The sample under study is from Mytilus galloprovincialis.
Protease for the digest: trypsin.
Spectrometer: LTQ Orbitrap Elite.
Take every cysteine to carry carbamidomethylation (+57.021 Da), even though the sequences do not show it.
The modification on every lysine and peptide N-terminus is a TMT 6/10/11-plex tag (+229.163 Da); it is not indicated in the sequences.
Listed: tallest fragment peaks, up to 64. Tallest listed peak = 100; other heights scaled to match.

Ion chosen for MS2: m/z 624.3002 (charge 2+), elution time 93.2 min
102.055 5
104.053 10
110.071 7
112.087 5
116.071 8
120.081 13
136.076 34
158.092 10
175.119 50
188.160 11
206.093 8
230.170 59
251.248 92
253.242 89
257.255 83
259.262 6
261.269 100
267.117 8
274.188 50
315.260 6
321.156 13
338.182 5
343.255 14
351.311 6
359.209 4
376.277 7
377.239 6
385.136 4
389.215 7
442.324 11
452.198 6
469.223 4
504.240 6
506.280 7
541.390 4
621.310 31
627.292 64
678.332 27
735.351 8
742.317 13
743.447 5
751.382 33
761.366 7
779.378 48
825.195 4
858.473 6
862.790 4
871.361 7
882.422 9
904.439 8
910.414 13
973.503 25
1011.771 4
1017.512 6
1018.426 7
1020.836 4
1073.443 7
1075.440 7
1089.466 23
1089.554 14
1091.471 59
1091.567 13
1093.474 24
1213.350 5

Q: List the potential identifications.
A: FEDGTMYR, 0.99

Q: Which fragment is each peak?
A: 627.292 = y5, 230.170 = intact tag, 175.119 = y1, 779.378 = b5, 136.076 = imm(Y), 751.382 = a5, 621.310 = b3, 678.332 = b4, 321.156 = y2-NH3, 910.414 = b6, 120.081 = imm(F), 742.317 = y6, 158.092 = y1-NH3, 104.053 = imm(M), 882.422 = a6, 506.280 = b2, 871.361 = y7, 761.366 = b5-H2O, 452.198 = y3-NH3, 377.239 = b1, 338.182 = y2, 112.087 = imm(R-NH3), 102.055 = imm(E), 469.223 = y3

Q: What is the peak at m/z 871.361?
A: The m/z 871.361 peak is y7, meaning the last 7 residues (EDGTMYR), charge 1+.

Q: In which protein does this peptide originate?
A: Uncharacterized protein (MGAL_10B032242, A0A8B6H2U4), residues 475 to 482.

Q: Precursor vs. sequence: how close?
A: The error is +0.3 ppm, given a calculated m/z of 624.3000.